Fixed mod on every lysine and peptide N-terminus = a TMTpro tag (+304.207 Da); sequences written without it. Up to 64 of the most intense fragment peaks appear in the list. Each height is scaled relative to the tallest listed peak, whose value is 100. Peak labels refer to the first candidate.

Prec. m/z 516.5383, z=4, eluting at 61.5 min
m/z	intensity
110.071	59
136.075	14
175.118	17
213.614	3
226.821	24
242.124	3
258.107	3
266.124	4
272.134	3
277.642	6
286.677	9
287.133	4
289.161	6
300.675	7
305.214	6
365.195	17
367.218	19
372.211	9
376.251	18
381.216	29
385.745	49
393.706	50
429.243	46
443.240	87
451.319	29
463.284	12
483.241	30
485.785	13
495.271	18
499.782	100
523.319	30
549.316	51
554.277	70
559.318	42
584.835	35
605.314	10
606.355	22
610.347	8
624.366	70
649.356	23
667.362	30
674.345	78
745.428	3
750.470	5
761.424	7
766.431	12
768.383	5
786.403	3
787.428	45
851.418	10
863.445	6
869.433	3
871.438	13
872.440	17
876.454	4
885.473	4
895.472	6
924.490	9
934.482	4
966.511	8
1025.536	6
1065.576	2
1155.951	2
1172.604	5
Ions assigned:
110.07	imm(H)
175.12	y1
213.61	y3(2+)
242.12	y4(2+)
266.12	internal-AGH
272.13	y2-NH3
277.64	y5(2+)
289.16	y2
300.68	b3(2+)
305.21	tag ion
365.20	b4(2+)
376.25	b1
393.71	b5(2+)
443.24	b6(2+)
463.28	b2
483.24	y4
499.78	b7(2+)
549.32	b8(2+)
554.28	y5
584.84	b9(2+)
649.36	b10(2+)
667.36	y6
766.43	y7
786.40	b5
885.47	b6
895.47	y8
966.51	y9
1065.58	y10
Best candidate: ASHEGVLVAEVIAGHNR (99%)
Modifications: only the fixed ones; Formula: C83[13C]7H148N26[15N]2O27; Precursor mass error: -0.2 ppm; Bonds covered: 16 of 16; Protein match: Dihydrolipoyl dehydrogenase (pdhD, Q6MPR7); Position in protein: 323-339; Observed mass: 2062.124 Da

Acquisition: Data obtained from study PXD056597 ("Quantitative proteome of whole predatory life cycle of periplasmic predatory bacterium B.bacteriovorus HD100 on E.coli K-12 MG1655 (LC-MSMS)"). Species sampled: Bdellovibrio bacteriovorus HD100. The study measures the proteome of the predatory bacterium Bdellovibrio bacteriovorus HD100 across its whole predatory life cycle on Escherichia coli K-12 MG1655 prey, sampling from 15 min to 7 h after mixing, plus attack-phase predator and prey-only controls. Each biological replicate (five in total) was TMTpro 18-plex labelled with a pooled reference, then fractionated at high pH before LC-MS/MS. The sample: strain: HD100 and K-12 MG1655; material: cell pellet; genotype: wild type; medium: Ca/HEPES buffer. Proteins were subjected to digestion with trypsin. Instrument: Orbitrap Fusion Lumos.